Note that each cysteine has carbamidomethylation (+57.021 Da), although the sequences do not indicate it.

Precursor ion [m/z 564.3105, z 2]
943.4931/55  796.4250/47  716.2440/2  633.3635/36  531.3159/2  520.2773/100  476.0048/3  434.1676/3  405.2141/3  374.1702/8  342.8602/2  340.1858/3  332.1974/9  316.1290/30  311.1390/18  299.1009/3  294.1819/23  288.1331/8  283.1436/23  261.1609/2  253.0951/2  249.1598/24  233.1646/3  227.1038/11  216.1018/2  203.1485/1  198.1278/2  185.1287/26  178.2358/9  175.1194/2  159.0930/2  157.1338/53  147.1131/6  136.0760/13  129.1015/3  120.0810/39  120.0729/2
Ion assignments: 147.1131 y1 +K, 294.1819 y2 +F, 520.2773 y4 +PE, 633.3635 y5 +L, 796.4250 y6 +Y, 943.4931 y7 +F, 185.1287 b2 +AL, 332.1974 b3 +F, 129.1015 y1-H2O, 405.2141 y3-H2O, 157.1338 a2, 227.1038 int(PE), 233.1646 int(LF-CO), 261.1609 int(LF), 283.1436 int(FY-CO), 311.1390 int(FY), 340.1858 int(LPE), 374.1702 int(PEF), 120.0810 Imm-F, 136.0760 Imm-Y
Top candidate: ALFYLPEFK
Confidence: 99%
Other contenders: -
Modifications: none; Formula: C58H82N10O13; Monoisotopic mass: 1126.6063 Da; Matched intensity: 83%; Cleavages seen: 6 of 8; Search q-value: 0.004; Residues the ladder does not order: A1-L2, P6-E7

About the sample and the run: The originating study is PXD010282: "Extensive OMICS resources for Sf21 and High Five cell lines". Species listed for the study: Spodoptera frugiperda and Trichoplusia ni. The sample: strain: High Five; material: cells; extract: tryptic peptides, high pH reversed-phase prefractionated; method: MaxQuant Andromeda peak list, HCD FTMS. Cleaved with trypsin. Where isotope peaks gave a fragment's charge, it was converted to its singly charged m/z.